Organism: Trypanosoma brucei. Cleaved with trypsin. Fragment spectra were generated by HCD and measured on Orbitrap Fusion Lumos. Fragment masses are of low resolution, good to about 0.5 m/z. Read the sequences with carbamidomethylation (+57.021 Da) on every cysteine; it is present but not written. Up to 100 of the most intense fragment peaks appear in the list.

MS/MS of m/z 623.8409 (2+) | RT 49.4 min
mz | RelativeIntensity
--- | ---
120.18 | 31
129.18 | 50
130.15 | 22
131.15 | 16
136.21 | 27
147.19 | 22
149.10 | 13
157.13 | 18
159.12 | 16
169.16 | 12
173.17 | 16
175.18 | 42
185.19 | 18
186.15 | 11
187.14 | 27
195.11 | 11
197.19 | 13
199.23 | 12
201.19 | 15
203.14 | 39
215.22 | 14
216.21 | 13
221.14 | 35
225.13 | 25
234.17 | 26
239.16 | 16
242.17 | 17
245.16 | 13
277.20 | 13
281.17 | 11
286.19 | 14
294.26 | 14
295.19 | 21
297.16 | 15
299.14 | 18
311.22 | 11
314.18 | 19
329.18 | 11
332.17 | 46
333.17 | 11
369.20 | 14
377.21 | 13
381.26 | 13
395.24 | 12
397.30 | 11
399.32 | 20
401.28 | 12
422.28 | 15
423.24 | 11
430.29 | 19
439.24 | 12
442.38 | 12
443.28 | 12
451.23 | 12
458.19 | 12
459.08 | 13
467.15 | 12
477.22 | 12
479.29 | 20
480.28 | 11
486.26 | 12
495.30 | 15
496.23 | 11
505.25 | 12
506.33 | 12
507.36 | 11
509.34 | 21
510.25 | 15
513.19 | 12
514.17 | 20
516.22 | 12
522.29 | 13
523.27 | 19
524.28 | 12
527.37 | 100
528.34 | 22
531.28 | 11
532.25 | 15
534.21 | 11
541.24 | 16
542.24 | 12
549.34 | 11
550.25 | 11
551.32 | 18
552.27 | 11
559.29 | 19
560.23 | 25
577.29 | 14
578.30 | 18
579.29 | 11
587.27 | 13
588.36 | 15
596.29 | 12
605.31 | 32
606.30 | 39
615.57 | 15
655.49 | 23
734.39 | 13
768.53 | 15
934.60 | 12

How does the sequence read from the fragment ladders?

The neutral mass is 1245.667 Da for the 2+ precursor at m/z 623.8409.

In the y series, reading runs from the C-terminus and begins at water plus a proton (19.018):
y1 147.19: +128.17 = K/Q
y2 234.17: +86.98 = S
y4 430.29: +196.12 = a gap that could be P + V
y5 527.37: +97.08 = P
y6 655.49: +128.12 = K/Q
y7 768.53: +113.04 = L/I
Last y ion to MH+: 478.14 = an unassigned stretch

Here is the b series, read from the N-terminus and starting from a proton (1.007):
b2 203.14: +202.13 = a gap that could be A + M, or D + S, or T + T
b3 332.17: +129.03 = E
b4 479.29: +147.12 = F

Together the steps give [202.13]EFL(K/Q)P[196.12]S(K/Q), with each open stretch written as its mass. L stands for leucine or isoleucine, which have the same mass.

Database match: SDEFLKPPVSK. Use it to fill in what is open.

202.13 Da is SD, whose residues add up to 202.059.
196.12 Da is PV, whose residues add up to 196.121.
Total: 1245.661 Da calculated, 1245.667 Da from the precursor.

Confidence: confident, 99%
Identified fragments: [(120.18, "immonium F"), (129.18, "y1-H2O"), (147.19, "y1"), (175.18, "a2"), (185.19, "b2-H2O"), (203.14, "b2"), (234.17, "y2"), (314.18, "b3-H2O"), (332.17, "b3"), (430.29, "y4"), (451.23, "a4"), (479.29, "b4"), (509.34, "y5-H2O"), (527.37, "y5"), (528.34, "y5 M+1"), (655.49, "y6"), (768.53, "y7")]